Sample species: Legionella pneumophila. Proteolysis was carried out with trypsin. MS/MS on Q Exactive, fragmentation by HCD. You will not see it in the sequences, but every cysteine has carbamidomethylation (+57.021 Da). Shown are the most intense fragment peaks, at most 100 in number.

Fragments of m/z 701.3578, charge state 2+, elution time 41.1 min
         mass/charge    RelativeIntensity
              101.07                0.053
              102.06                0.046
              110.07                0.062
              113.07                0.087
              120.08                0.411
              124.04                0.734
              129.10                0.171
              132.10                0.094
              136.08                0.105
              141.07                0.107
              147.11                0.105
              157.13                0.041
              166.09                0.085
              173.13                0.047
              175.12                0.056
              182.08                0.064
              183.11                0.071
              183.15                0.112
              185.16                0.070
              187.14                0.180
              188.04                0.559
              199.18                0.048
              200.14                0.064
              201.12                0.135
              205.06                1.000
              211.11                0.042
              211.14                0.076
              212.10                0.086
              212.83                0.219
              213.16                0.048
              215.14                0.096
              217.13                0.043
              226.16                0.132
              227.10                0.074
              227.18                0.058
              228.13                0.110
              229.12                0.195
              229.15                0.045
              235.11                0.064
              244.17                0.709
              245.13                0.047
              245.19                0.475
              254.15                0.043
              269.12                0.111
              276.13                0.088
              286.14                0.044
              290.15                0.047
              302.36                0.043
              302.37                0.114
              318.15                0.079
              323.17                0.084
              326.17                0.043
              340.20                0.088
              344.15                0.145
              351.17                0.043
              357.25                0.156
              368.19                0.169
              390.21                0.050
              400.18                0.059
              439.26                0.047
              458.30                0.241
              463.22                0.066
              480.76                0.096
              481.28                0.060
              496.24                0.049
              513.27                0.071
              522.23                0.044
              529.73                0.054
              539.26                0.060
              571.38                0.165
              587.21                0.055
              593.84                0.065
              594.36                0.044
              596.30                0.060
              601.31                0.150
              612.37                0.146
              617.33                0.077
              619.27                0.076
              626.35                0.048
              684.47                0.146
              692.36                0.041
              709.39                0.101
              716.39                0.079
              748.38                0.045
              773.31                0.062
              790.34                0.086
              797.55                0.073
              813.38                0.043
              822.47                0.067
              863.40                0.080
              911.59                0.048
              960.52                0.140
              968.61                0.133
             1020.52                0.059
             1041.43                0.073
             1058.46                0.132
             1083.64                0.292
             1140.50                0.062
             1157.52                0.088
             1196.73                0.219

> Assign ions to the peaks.
132.10 = y1 +L, 245.19 = y2 +I, 612.37 = y6, 229.12 = b2 +LD, 344.15 = b3 +D, 619.27 = b5 +FQ, 790.34 = b7 +GN, 1058.46 = b10 +PNG, 1157.52 = b11 +V, 227.18 = y2-H2O, 709.39 = y7-NH3, 211.11 = b2-H2O, 773.31 = b7-NH3, 1041.43 = b10-NH3, 1140.50 = b11-NH3, 201.12 = a2, 101.07 = immonium Q, 120.08 = immonium F

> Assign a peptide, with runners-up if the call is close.
* LDDFQGNPNGVIL [high]

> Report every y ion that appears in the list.
y1, y2 and y6.